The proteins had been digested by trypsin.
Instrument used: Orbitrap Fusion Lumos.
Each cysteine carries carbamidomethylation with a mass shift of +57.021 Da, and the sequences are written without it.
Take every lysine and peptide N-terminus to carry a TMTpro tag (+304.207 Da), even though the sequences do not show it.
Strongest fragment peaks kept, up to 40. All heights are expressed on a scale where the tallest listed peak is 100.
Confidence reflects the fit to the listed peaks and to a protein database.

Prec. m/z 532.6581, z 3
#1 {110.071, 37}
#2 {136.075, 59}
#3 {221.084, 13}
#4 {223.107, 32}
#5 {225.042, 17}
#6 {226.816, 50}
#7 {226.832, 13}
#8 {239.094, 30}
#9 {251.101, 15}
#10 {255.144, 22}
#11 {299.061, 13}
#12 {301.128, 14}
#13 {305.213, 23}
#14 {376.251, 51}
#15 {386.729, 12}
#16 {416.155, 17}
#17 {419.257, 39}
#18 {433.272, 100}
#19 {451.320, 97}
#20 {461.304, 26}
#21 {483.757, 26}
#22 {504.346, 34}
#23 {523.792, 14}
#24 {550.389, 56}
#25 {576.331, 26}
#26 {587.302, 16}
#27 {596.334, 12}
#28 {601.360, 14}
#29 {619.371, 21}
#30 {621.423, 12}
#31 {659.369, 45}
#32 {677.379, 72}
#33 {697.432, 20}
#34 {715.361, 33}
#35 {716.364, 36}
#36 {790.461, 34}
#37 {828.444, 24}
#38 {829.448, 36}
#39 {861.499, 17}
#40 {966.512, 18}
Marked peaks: 451.32 -> y1, 550.39 -> y2, 621.42 -> y3, 461.30 -> b2, 576.33 -> b3, 677.38 -> b4, 790.46 -> b5, 861.50 -> b6, 659.37 -> b4-H2O, 305.21 -> intact tag
Shortlist:
#1 GVN[Deamidated]TLANAVK: near certain, 99%
PTMs: deamidation on N3 | Calculated mass: 1594.9540 Da | Precursor error: -0.9 ppm | Share of listed intensity explained: 33% | Bond coverage: 8 of 9 | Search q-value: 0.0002 | Source protein: Chaperonin GroEL (groEL, Q6MRI1) | Order not fixed by the main ion series: G1-V2